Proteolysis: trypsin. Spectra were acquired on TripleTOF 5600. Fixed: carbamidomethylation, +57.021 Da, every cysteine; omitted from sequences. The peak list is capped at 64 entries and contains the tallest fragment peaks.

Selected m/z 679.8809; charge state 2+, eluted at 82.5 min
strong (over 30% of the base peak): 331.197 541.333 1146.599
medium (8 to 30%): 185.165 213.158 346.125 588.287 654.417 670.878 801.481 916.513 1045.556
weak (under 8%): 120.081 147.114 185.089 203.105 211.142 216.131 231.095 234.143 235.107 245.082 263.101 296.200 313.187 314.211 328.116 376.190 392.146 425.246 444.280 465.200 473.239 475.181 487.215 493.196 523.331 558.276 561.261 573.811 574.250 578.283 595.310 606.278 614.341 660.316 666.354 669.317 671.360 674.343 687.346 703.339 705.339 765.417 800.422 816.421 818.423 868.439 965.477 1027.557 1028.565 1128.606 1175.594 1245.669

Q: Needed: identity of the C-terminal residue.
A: Lysine [K].

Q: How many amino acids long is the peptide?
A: Its length is 12 residues.

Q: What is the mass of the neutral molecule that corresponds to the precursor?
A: Using (m/z − 1.00728) × 2, the mass is 1357.747 Da.

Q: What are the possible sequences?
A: IVTEDFLPLPSK (almost certain, 99%)

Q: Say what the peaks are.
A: 120.081 F immonium, 147.114 y1, 185.165 a2, 211.142 internal LP, 213.158 b2, 216.131 y2-H2O, 231.095 internal TE, 234.143 y2, 235.107 internal DF-CO, 263.101 internal DF, 296.200 b3-H2O, 313.187 y3-H2O, 314.211 b3, 328.116 internal TED-H2O, 331.197 y3, 346.125 internal TED, 392.146 internal EDF, 425.246 b4-H2O, 444.280 y4, 473.239 internal DFLP, 493.196 internal TEDF, 523.331 y5-H2O, 541.333 y5, 558.276 b5, 573.811 y10++, 614.341 y11-H2O++, 654.417 y6, 670.878 p-H2O++, 671.360 p-NH3++, 705.339 b6, 800.422 b7-H2O, 801.481 y7, 818.423 b7, 916.513 y8, 1027.557 y9-H2O, 1028.565 b9, 1045.556 y9, 1128.606 y10-H2O, 1146.599 y10, 1245.669 y11

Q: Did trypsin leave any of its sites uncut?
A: Missed sites: 0.

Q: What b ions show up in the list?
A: b2, b3, b5, b6, b7 and b9.

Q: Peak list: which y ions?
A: y1, y2, y3, y4, y5, y6, y7, y8, y9, y10 and y11.

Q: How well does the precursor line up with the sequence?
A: The calculated m/z is 679.8819, so the error is -1.5 ppm.